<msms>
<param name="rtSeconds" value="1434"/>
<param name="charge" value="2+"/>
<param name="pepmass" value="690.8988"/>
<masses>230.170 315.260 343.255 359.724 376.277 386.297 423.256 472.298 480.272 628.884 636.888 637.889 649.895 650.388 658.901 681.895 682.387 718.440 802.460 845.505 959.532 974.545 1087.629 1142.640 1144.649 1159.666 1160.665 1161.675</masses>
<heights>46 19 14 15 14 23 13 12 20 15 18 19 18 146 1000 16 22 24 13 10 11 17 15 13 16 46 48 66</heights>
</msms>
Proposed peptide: (+229.16)-IETM(+15.99)REK(+229.16), 0.90
PTMs: a TMT 6/10/11-plex tag on the N-terminus, oxidation on M4 and a TMT 6/10/11-plex tag on K7
Molecular formula: C53[13C]8H107N13[15N]2O18S
Error: -1.3 ppm
Bond coverage: 3 of 6
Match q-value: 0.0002
Organism: Bos taurus
Stretches of unproven order: T3-E6
Ion assignments: 376.277 is y1 +K(+229.16) | 343.255 is b1 +(+229.16)-I | 472.298 is b2 +E | 845.505 is y5-64 | 974.545 is y6-64 | 315.260 is a1 | 658.901 is p-64(2+) | 681.895 is p-18(2+) | 682.387 is p-17(2+) | 230.170 is intact tag

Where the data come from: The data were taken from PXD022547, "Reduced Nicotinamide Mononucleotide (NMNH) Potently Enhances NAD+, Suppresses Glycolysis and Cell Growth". Origin (species): Homo sapiens. Sample conditions: material: cultured cells. Proteolysis: trypsin. Instrument: Orbitrap Fusion Lumos; fragmentation: HCD.